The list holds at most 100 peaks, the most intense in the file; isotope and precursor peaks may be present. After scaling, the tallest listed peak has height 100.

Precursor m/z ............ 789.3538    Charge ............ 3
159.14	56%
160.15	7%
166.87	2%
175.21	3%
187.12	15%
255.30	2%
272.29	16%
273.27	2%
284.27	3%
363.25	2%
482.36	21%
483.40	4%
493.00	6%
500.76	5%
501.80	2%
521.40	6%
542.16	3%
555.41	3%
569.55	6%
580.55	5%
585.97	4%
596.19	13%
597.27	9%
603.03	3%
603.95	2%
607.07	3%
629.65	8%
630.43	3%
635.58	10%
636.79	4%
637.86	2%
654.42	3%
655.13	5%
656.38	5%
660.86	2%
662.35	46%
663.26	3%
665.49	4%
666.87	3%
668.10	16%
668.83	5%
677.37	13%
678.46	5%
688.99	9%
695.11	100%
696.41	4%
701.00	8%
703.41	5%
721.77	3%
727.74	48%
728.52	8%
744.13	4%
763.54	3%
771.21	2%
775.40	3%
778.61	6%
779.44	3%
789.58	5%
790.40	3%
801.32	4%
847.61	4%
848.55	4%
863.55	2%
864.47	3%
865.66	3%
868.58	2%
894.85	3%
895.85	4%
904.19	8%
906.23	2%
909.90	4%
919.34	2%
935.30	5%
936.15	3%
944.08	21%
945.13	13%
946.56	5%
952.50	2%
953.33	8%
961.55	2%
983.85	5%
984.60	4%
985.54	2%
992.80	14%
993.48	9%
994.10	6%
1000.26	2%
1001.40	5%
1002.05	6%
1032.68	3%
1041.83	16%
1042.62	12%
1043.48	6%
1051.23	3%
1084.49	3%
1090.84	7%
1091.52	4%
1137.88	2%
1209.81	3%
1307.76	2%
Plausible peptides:
- SVPPVARSS[+79.9663]PQHS[+79.9663]LS[+79.9663]NPLPR, more likely than not
- SVPPVARS[+79.9663]SPQHS[+79.9663]LS[+79.9663]NPLPR, less likely
Positional isomers that this scan does not fully resolve.
Protein: Serine/threonine-protein kinase tousled-like 2 (TLK2, Q86UE8) | Observed mass: 2365.040 Da
Ions assigned (best match):
- y1, 175.21
- y2, 272.29
- y4, 482.36
- y5, 596.19
- y11²⁺, 703.41
- y15²⁺, 944.08
- y16²⁺, 993.48
- y17³⁺, 695.11
- b2, 187.12
- b3, 284.27
- b9, 961.55
- b12²⁺, 662.35
- y6-H3PO4, 665.49
- b4-H2O, 363.25
- b9-H3PO4, 863.55
- a2, 159.14
- y18³⁺ or y19-H3PO4³⁺, 727.74
- y17²⁺ or y18-H3PO4²⁺, 1041.83
- y4 M+1, 483.40

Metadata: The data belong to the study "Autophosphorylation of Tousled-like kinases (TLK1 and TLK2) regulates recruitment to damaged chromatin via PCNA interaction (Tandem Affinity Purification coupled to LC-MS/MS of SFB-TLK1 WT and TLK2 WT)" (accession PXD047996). Biological source: Homo sapiens. Experimental condition: strain: HEK293T; material: cell lysate, soluble fraction; genotype: overexpression of SFB-tagged TLK2 wild type; treatment: bait SFB-TLK2; time: 24 hours after transfection; medium: DMEM with 10% fetal bovine serum; extract: tandem affinity purification (streptavidin, S-protein). Mass spectrometer: Orbitrap Fusion. Expect fragment mass errors of up to 0.5 m/z.